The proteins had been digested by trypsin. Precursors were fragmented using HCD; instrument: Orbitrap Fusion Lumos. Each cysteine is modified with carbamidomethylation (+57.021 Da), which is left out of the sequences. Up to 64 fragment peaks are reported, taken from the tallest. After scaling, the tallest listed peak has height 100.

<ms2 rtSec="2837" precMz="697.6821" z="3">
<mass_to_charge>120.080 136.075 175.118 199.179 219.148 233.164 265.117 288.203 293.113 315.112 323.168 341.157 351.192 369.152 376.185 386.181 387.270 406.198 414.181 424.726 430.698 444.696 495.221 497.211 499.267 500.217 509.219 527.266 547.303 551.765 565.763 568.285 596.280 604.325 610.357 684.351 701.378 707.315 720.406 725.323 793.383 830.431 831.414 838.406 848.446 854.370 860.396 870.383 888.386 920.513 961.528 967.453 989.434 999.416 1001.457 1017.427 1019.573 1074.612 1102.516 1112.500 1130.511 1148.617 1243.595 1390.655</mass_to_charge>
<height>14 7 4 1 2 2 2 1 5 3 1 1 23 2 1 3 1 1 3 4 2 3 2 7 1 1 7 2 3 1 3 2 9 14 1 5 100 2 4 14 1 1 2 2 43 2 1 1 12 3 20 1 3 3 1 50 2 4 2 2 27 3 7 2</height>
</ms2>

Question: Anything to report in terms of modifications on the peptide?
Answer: No.

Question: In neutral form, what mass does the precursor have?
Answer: By the relation M = (m/z − 1.00728) × 3, M is 2090.024 Da.

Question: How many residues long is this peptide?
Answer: 18 residues long.

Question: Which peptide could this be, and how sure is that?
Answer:
- GSSHQVEYEILFPGCVLR (99%)

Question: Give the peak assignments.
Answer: [(120.080, "imm F"), (136.075, "imm Y"), (175.118, "y1"), (265.117, "int. EY-28"), (288.203, "y2"), (293.113, "int. EY"), (315.112, "int. PGC"), (341.157, "a4"), (351.192, "y6^2"), (369.152, "b4"), (387.270, "y3"), (406.198, "int. YEI"), (414.181, "int. PGCV"), (424.726, "y7^2"), (444.696, "b8^2"), (497.211, "b5"), (500.217, "b9-18^2"), (509.219, "b9^2"), (527.266, "int. PGCVL"), (547.303, "y4"), (565.763, "b10^2"), (568.285, "a6"), (596.280, "b6"), (604.325, "y5"), (684.351, "y6-17"), (701.378, "y6"), (707.315, "b7-18"), (725.323, "b7"), (831.414, "y7-17"), (848.446, "y7"), (860.396, "a8"), (870.383, "b8-18"), (888.386, "b8"), (961.528, "y8"), (989.434, "a9"), (999.416, "b9-18"), (1017.427, "b9"), (1074.612, "y9"), (1102.516, "a10"), (1112.500, "b10-18"), (1130.511, "b10"), (1243.595, "b11"), (1390.655, "b12")]

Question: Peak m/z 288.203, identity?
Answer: m/z 288.203 is labelled y2, which refers to the last 2 residues (LR), charge 1+.

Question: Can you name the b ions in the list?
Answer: b4, b5, b6, b7, b8, b9, b10, b11 and b12.